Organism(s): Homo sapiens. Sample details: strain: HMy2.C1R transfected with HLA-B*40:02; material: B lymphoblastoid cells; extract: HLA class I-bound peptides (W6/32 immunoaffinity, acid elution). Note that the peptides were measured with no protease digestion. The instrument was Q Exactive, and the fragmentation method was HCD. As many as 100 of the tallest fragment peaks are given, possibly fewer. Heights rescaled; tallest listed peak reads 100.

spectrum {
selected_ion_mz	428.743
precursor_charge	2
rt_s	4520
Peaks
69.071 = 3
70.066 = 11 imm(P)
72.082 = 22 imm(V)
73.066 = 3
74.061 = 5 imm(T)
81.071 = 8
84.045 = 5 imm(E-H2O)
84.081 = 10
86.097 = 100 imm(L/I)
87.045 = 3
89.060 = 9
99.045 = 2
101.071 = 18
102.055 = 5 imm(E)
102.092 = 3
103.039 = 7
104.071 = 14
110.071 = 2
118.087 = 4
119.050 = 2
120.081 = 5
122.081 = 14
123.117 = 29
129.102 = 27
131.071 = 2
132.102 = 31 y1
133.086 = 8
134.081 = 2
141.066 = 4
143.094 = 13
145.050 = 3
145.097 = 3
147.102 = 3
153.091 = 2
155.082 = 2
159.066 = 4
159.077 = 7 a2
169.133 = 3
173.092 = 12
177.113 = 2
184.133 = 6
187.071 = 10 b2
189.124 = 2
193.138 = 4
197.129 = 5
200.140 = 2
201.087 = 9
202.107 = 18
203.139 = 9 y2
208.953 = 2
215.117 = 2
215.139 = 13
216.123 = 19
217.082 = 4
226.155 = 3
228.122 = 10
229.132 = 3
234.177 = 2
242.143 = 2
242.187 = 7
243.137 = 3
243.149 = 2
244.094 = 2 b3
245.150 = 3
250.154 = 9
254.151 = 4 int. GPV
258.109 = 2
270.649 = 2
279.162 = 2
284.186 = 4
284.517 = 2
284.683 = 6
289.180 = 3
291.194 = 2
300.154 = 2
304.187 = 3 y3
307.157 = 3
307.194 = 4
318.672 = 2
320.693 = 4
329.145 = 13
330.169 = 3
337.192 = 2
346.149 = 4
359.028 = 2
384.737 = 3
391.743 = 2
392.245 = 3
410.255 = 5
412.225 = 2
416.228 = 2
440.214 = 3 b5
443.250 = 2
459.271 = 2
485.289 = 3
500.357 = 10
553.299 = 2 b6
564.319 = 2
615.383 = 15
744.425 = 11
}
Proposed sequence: GEGPVITAL
ID confidence: 95%
Mods: none; Formula: C38H65N9O13; Monoisotopic mass: 855.4702 Da; Bonds covered: 6 of 8; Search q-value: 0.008; Protein match: Lon protease homolog, mitochondrial (LONP1, P36776); Protein's organism: Homo sapiens; Neutral mass: 855.471 Da; Order not fixed by the main ion series: G1-E2, P4-V5